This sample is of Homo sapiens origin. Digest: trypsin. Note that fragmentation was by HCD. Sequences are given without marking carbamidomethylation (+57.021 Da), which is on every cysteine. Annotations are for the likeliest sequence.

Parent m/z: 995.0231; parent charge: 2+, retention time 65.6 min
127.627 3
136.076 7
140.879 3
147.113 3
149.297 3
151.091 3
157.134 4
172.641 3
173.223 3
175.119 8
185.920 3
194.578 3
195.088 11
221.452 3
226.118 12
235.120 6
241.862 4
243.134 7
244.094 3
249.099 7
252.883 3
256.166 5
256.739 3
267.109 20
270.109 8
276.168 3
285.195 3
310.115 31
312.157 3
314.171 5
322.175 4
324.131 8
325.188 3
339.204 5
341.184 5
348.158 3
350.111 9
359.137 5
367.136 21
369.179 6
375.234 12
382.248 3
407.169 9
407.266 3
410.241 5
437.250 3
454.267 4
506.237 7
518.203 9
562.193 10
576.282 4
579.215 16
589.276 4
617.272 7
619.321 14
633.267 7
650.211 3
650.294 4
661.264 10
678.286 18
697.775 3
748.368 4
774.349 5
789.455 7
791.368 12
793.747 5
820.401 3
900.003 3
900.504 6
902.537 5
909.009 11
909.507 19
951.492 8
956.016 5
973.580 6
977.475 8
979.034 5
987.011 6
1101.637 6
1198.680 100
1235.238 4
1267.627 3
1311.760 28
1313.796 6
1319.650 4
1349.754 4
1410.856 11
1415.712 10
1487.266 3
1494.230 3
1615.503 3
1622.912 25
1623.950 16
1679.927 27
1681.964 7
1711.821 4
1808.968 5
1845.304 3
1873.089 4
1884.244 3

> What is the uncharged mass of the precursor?
Neutral mass: 1988.032 Da; formula: (m/z − 1.00728) × 2.

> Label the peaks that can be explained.
175.12 -> y1, 195.09 -> int HG, 226.12 -> int PQ, 243.13 -> int LE, 270.11 -> int GPD, 276.17 -> y2, 310.12 -> b2, 312.16 -> int PDV, 314.17 -> int ALE, 339.20 -> int LPQ, 367.14 -> b3, 369.18 -> int GPDV, 375.23 -> y3, 407.17 -> int HGPD, 410.24 -> int LPQA, 579.22 -> b5, 650.29 -> a6, 678.29 -> b6, 789.46 -> y7, 791.37 -> b7, 900.00 -> y17-H2O++, 900.50 -> y17-NH3++, 902.54 -> y8, 909.01 -> y17++, 909.51 -> y17++ iso1, 973.58 -> y9, 1101.64 -> y10, 1198.68 -> y11, 1311.76 -> y12, 1410.86 -> y13, 1622.91 -> y15, 1679.93 -> y16

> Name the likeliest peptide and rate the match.
(carb)-EHGPDVLPQALTALEVTR 0.99